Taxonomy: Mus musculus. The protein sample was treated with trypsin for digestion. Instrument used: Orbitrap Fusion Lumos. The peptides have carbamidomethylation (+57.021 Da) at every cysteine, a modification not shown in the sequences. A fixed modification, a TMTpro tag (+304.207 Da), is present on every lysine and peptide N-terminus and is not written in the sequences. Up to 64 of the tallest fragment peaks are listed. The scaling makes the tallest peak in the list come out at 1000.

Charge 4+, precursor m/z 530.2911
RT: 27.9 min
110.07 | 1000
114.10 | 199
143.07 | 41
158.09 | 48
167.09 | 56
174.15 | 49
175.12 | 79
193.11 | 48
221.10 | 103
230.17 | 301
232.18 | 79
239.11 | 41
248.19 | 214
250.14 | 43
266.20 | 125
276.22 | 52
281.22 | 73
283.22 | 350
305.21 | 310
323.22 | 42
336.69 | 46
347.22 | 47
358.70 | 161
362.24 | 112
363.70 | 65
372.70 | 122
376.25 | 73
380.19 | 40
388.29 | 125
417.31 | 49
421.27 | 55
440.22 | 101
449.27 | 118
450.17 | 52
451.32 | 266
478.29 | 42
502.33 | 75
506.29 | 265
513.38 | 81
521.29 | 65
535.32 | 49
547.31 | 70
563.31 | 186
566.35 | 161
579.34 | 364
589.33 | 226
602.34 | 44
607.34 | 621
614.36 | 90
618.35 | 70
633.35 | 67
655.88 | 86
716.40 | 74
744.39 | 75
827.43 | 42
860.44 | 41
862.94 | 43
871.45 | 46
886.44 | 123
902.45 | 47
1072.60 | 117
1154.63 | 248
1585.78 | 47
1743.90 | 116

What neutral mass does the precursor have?
Evaluating 4 × (m/z − 1.00728) gives 2117.135 Da.

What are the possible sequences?
GSGTHM[+15.9949]NDKDK
Conf.: 99%

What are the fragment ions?
Imm-H 110.07; cleaved tag 305.21; b1 362.24; b5-18^2 363.70; b5^2 372.70; a2 421.27; b2 449.27; y1 451.32; a3 478.29; b3 506.29; y2 566.35; a4 579.34; b4-18 589.33; b4 607.34; y5^2 614.36; a5 716.40; b5 744.39; b6-64 827.43

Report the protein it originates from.
Basigin (Bsg, P18572), residues 371 to 381.